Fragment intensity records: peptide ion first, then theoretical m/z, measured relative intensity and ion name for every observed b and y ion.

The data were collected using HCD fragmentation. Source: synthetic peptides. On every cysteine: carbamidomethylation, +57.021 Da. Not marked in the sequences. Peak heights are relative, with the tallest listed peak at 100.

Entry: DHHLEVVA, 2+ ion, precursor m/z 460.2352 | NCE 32
189.123 = 22 y2, 253.093 = 9 b2, 316.643 = 35 b5++, 366.177 = 16 b6++, 390.152 = 33 b3, 503.236 = 21 b4,
632.279 = 100 b5, 731.347 = 58 b6

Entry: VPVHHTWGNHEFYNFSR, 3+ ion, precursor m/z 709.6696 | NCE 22
175.119 = 12 y1, 197.128 = 30 b2, 296.197 = 18 b3, 433.256 = 40 b4, 523.262 = 5 y4, 550.251 = 33 y8++,
570.315 = 12 b5, 583.286 = 43 b10++, 607.273 = 10 y9++, 635.784 = 15 y10++, 647.807 = 100 b11++, 686.326 = 28 y5,
721.342 = 28 b12++, 728.823 = 15 y11++, 779.347 = 33 y12++, 802.873 = 5 b13++, 833.394 = 68 y6, 847.877 = 75 y13++,
916.406 = 55 y14++, 933.429 = 5 b15++, 962.437 = 35 y7, 965.940 = 40 y15++, 1014.467 = 15 y16++, 1028.506 = 12 b9

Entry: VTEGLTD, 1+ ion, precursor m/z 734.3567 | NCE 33
201.123 = 46 b2, 235.092 = 74 y2, 330.166 = 22 b3, 348.177 = 8 y3, 387.187 = 100 b4, 500.271 = 18 b5,
534.241 = 5 y5, 601.319 = 9 b6, 635.288 = 5 y6

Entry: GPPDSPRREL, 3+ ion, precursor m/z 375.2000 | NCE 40
132.102 = 7 y1, 155.081 = 31 b2, 261.145 = 1 y2, 335.703 = 10 y5++, 379.219 = 100 y6++, 417.246 = 15 y3,
436.733 = 8 y7++, 485.259 = 49 y8++, 573.347 = 1 y4, 670.399 = 4 y5, 757.432 = 5 y6, 872.458 = 2 y7